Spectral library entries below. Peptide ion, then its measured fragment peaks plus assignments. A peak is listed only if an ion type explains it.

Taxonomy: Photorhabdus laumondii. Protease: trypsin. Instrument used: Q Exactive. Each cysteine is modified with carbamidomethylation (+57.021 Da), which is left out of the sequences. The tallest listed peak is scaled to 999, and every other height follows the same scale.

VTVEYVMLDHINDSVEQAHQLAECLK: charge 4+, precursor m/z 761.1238
217.137 760 int(ML-CO)
229.118 681 int(VE)
245.132 231 int(ML)
282.181 806 b3-H2O
293.113 230 int(EY)
330.166 285 int(TVE)
392.182 613 int(VEY)
420.229 287 y3
429.235 252 b4
499.760 312 y8 2+
620.306 468 y5
733.393 447 y6
740.696 251 y19 3+
756.879 292 y13 2+
784.377 782 y20 3+
817.399 644 y21 3+
861.450 498 y7
871.412 465 y15 2+
871.752 902 y22 3+
914.771 999 y23 3+
927.956 374 y16 2+
947.798 718 y24 3+
981.481 372 y25 3+
996.485 563 y17 2+
998.507 627 y8
1054.002 474 y18 2+
1054.500 728 y18 2+ M+1
1069.547 291 y9
1110.543 419 y19 2+
1176.061 534 y20 2+
1225.596 269 y21 2+
Certainty: confident, 99%

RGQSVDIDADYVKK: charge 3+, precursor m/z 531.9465
129.100 177 y1-H2O
136.074 102 immonium Y
147.111 77 y1
201.120 132 int(DI-CO)
206.109 56 b4-H2O 2+
228.171 43 int(VK)
229.118 87 int(DI)
255.643 43 b5-H2O 2+
275.208 154 y2
302.096 59 int(DAD)
342.189 102 b3
350.136 51 int(ADY)
362.206 63 y6 2+
374.276 58 y3
411.210 107 b4-H2O
419.719 58 y7 2+
429.221 383 b4
465.162 84 int(DADY)
476.262 45 y8 2+
500.294 91 a5
528.289 187 b5
537.339 95 y4
643.316 999 b6
652.368 138 y5
723.404 204 y6
756.401 65 b7
838.431 445 y7
871.427 115 b8
951.515 77 y8
1057.491 49 b10
1066.541 126 y9
Certainty: confident, 99%

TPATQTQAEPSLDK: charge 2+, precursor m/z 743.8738
129.102 160 y1-H2O
130.086 92 y1-NH3
147.113 198 y1
169.097 135 int(PA)
171.113 351 a2
199.108 461 b2
230.114 108 int(TQ)
252.134 188 b3-H2O
262.140 301 y2
270.145 449 b3
353.182 145 b4-H2O
371.192 195 b4
375.224 97 y3
398.204 85 int(PATQ)
413.204 163 int(PSLD)
462.256 67 y4
481.241 159 b5-H2O
499.252 161 b5
541.300 68 y5-H2O
559.309 999 y5
600.300 94 b6
670.342 75 y6-H2O
684.343 123 y13-H2O 2+
684.843 123 y13-H2O 2+ M+1
688.351 141 y6
693.349 317 y13 2+
734.868 184 precursor-H2O 2+
735.368 195 precursor-H2O 2+ M+1
759.388 255 y7
870.424 88 y8-NH3
887.447 146 y8
910.424 79 b9-H2O
928.437 159 b9
988.495 438 y9
1099.530 117 y10-NH3
1116.554 186 y10
1217.601 262 y11
1288.638 209 y12
Certainty: confident, 99%

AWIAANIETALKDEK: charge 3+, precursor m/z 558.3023
129.103 238 y1-H2O
130.086 147 y1-NH3
147.113 281 y1
157.134 136 int(IA-CO)
159.092 119 immonium W
185.129 206 int(IA)
186.089 185 int(AN)
187.087 684 y3-H2O 2+
230.129 538 a2
257.124 205 int(AAN)
258.124 999 b2
276.156 200 y2
370.209 141 int(IAAN)
519.278 117 y4
580.811 108 y10 2+
616.330 205 y11 2+
651.849 367 y12 2+
708.391 241 y13 2+
804.446 274 y7
933.489 456 y8
1046.576 145 y9
Certainty: confident, 99%

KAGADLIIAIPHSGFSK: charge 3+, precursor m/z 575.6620
120.081 60 b3-H2O 2+
129.103 252 y1-H2O
130.087 60 y1-NH3
147.113 83 y1
183.113 80 b2-NH3
185.129 52 int(IA)
201.124 107 int(DL-CO)
229.118 164 int(DL)
235.120 134 int(PH)
331.666 90 y6 2+
357.178 64 int(GADL)
371.189 53 y7-H2O 2+
380.193 355 y7 2+
438.240 52 y4
443.225 70 b5
525.267 235 y5
526.250 77 int(PHSGF)
556.310 226 b6
641.403 53 a7
662.326 166 y6
669.394 572 b7
759.379 999 y7
782.478 250 b8
853.515 355 b9
872.464 85 y8
943.500 177 y9
966.599 69 b10
1056.584 108 y10
Certainty: confident, 99%